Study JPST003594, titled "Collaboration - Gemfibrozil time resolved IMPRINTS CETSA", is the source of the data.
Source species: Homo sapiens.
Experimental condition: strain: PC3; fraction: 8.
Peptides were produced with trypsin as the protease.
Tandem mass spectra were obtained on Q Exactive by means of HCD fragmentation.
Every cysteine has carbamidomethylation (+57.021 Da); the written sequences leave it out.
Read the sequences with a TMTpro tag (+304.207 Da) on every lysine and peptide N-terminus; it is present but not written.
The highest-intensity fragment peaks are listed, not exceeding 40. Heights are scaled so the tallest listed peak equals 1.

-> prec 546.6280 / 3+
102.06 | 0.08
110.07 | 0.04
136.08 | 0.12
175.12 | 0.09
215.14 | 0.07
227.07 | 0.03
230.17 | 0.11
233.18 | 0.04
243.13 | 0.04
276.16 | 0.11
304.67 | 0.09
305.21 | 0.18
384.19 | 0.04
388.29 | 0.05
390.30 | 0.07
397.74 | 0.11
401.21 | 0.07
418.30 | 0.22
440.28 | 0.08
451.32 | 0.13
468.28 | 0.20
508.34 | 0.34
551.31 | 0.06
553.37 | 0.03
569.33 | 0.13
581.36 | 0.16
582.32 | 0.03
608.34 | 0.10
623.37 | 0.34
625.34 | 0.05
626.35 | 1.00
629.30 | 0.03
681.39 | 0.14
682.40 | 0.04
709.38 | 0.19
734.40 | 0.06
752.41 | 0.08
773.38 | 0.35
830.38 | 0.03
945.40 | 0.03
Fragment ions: y1 at 451.32, y2 at 508.34, y3 at 623.37, y4 at 752.41, b1 at 468.28, b2 at 569.33, b3 at 626.35, b4 at 773.38, y4-H2O at 734.40, b2-H2O at 551.31, b3-H2O at 608.34, b4-CH4SO at 709.38, a1 at 440.28, int LE-CO at 215.14, int LE at 243.13, Imm-E at 102.06, Imm-Y at 136.08, tag ion at 305.21
Assignment: YTGM[Oxidation]LEDGK
Certainty: 99%
Modifications: oxidation on M4 | Precursor error: -0.4 ppm | Share of listed intensity explained: 69% | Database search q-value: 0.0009 | Precursor neutral mass: 1636.862 Da